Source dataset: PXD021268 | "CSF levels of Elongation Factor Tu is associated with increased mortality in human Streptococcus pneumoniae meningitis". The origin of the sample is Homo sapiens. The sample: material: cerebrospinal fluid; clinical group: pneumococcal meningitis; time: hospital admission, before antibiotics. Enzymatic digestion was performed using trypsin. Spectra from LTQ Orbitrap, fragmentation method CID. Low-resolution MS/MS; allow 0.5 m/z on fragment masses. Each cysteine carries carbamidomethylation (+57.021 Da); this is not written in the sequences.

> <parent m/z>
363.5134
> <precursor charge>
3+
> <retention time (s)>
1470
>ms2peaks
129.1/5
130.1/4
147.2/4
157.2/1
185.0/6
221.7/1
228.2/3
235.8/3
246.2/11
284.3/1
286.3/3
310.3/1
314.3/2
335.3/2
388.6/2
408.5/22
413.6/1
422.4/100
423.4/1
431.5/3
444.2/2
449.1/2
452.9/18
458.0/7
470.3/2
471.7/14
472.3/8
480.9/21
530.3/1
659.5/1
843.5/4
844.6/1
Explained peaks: y1 (147.2), y2 (246.2), y8^2 (452.9), b2 (185.0), b8 (843.5), b8^2 (422.4), b9^2 (471.7), y1-18 (129.1), y2-18 (228.2), b8 iso1 (844.6)
Peptide: PSKEADNTVK - leaning